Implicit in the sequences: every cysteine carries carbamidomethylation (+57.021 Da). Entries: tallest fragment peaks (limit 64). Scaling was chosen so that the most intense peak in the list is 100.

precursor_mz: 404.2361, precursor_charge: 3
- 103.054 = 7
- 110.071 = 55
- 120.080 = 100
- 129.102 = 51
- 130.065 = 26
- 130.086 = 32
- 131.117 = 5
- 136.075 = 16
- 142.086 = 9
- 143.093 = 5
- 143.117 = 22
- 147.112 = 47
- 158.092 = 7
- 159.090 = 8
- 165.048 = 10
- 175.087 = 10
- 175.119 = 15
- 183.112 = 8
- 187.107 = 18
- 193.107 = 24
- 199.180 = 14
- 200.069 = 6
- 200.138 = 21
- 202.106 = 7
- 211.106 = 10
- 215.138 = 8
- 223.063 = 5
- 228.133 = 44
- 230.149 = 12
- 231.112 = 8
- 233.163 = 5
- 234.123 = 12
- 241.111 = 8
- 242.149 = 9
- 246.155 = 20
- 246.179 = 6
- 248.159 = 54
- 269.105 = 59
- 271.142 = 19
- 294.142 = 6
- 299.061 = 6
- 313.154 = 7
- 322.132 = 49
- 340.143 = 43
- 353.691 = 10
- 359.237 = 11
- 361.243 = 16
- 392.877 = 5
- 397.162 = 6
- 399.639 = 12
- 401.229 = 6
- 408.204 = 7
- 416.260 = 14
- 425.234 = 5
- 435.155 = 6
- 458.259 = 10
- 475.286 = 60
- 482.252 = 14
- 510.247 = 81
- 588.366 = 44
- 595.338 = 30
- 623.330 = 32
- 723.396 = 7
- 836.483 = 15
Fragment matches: 510.247 = b5 | 475.286 = y4 | 269.105 = b2 | 110.071 = imm(H) | 248.159 = y2 | 129.102 = y1-H2O | 322.132 = b3-H2O | 147.112 = y1 | 228.133 = internal LN | 588.366 = y5 | 340.143 = b3 | 130.086 = y1-NH3 | 623.330 = b6 | 595.338 = a6 | 200.138 = internal LN-CO | 361.243 = y3 | 482.252 = a5 | 230.149 = y2-H2O | 458.259 = y4-NH3 | 242.149 = internal ALG | 241.111 = a2 | 215.138 = internal LT
Likeliest peptide: HMALGLLNLTK
Assignment confidence: 99%
Also possible: none found
Modifications: none
Formula: C54H95N15O14S
Calculated mass: 1209.6904 Da
Precursor mass error: -3.2 ppm
Bond coverage: 8 of 10
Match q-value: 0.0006
Stretches of unproven order: H1-M2, L4-G5

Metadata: Proteins were proteolysed with trypsin. Data acquired on Q Exactive. Fragment m/z values are singly charged equivalents where a charge could be assigned, and as recorded otherwise.